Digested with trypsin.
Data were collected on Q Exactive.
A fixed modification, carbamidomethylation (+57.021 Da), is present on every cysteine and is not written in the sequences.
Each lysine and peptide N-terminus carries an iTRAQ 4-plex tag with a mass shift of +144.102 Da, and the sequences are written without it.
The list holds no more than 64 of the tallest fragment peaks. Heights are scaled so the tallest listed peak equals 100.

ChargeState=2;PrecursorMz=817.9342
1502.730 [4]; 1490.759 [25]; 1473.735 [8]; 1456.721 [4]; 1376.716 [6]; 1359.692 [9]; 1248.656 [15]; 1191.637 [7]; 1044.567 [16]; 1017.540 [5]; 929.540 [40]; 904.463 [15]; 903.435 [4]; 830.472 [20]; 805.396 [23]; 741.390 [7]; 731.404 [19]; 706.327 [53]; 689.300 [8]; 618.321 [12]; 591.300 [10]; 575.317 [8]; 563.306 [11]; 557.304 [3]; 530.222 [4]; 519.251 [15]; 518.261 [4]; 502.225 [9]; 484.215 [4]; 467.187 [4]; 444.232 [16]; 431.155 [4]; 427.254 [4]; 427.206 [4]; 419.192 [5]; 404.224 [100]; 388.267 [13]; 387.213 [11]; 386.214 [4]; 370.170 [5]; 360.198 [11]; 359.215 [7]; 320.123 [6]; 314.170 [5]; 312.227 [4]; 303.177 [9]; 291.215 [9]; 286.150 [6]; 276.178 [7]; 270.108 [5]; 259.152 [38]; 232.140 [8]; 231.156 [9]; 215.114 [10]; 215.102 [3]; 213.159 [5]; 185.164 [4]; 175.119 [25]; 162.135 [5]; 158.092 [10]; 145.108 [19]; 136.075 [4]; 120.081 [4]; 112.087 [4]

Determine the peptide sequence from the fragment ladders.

Precursor m/z 817.9342 at 2+ works out to 1633.854 Da neutral mass.

Reading the y ions from the C-terminus, with water plus a proton (19.018) as the start:
y1 175.119: +156.101 = R
y2 232.140: +57.021 = G
y3 303.177: +71.037 = A
y4 404.224: +101.047 = T
y5 519.251: +115.027 = D
y6 618.321: +99.070 = V
y7 731.404: +113.083 = L/I
y8 830.472: +99.068 = V
y9 929.540: +99.068 = V
y10 1044.567: +115.027 = D
y11 1191.637: +147.070 = F
y12 1248.656: +57.019 = G
y13 1376.716: +128.060 = Q
Beyond the last y ion, up to the whole peptide (MH+): 258.15 = N with the terminal +144.10

b ions, from the N-terminus, starting at a proton (1.007):
b1 259.152: +258.145 = N with the terminal +144.10
b2 387.213: +128.061 = Q
b3 444.232: +57.019 = G
b4 591.300: +147.068 = F
b5 706.327: +115.027 = D
b6 805.396: +99.069 = V
b7 904.463: +99.067 = V
b8 1017.540: +113.077 = L/I

Peptide match NQGFDVVLVDTAGR; calc. mass 1633.855 Da. Caveat: nothing in these steps tells L from I.

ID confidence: 99%
Fragment matches: 175.119 y1, 232.140 y2, 303.177 y3, 404.224 y4, 519.251 y5, 618.321 y6, 731.404 y7, 830.472 y8, 929.540 y9, 1044.567 y10, 1191.637 y11, 1248.656 y12, 1376.716 y13, 259.152 b1, 387.213 b2, 444.232 b3, 591.300 b4, 706.327 b5, 805.396 b6, 904.463 b7, 1017.540 b8, 158.092 y1-NH3, 215.114 y2-NH3, 286.150 y3-NH3, 386.214 y4-H2O, 502.225 y5-NH3, 1359.692 y13-NH3, 427.206 b3-NH3, 689.300 b5-NH3, 231.156 a1, 359.215 a2, 563.306 a4, 185.164 internal-VL-CO, 213.159 internal-VL, 215.102 internal-DV, 312.227 internal-VVL, 314.170 internal-DVV, 320.123 internal-GFD, 419.192 internal-GFDV, 427.254 internal-DVVL, 112.087 immonium R-NH3, 120.081 immonium F, 145.108 whole tag